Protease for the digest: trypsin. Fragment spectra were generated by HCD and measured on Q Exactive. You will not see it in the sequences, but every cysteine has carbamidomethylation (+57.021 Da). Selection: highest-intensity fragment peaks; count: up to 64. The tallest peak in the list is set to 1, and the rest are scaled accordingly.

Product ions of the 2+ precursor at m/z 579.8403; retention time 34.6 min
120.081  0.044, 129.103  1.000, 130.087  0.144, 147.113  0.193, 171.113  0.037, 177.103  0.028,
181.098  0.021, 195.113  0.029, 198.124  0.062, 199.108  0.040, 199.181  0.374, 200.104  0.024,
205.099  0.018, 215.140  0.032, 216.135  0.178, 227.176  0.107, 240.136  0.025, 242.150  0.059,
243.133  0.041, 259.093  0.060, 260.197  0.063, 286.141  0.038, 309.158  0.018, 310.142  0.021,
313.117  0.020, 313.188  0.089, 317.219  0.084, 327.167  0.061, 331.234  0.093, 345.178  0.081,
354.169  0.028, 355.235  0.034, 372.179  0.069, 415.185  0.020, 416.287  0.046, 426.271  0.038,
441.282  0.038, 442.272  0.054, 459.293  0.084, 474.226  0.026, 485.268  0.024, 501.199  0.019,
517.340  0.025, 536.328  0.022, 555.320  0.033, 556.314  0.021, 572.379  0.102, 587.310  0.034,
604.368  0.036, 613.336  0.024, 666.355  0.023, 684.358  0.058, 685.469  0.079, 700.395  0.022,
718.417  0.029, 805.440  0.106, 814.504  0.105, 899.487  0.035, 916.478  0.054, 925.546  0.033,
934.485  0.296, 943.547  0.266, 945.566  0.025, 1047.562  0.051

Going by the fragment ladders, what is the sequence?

For the precursor at m/z 579.8403 in charge state 2+, the neutral mass is 1157.666 Da.

y ions: C-terminus first, starting mass water plus a proton (19.018):
y1 147.113: +128.095 = K
y2 260.197: +113.084 = L/I
y3 331.234: +71.037 = A
y4 459.293: +128.059 = Q
y5 572.379: +113.086 = L/I
y6 685.469: +113.090 = L/I
y7 814.504: +129.035 = E
y8 943.547: +129.043 = E
Final y -> MH+: 215.13 = possibly K + S

b series read N-terminus first; origin at a proton (1.007):
b2 216.135: +215.128 = possibly K + S
b3 345.178: +129.043 = E
b4 474.226: +129.048 = E
b5 587.310: +113.084 = L/I
b6 700.395: +113.085 = L/I
b8 899.487: +199.092 = possibly A + Q
What remains between the final b ion and the whole peptide (MH+, less water)? 241.18 = possibly K + L/I

Sequence with mass gaps: [gap 215.128]EELLQALK. Read L as L or I.

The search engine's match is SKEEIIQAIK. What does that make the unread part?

The gap of 215.128 is SK, calculated 215.127.
Whole peptide: calculated 1157.666 Da, measured 1157.666.

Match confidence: 0.99
Annotation: 129.10: y1-H2O; 130.09: y1-NH3; 147.11: y1; 198.12: b2-H2O; 199.11: b2-NH3; 216.14: b2; 260.20: y2; 313.19: int. IQA; 327.17: b3-H2O; 331.23: y3; 345.18: b3; 354.17: int. EEI-H2O; 355.24: int. IIQ; 372.18: int. EEI; 426.27: int. IIQA; 441.28: y4-H2O; 442.27: y4-NH3; 459.29: y4; 474.23: b4; 536.33: y9++; 572.38: y5; 587.31: b5; 685.47: y6; 700.40: b6; 814.50: y7; 899.49: b8; 925.55: y8-H2O; 943.55: y8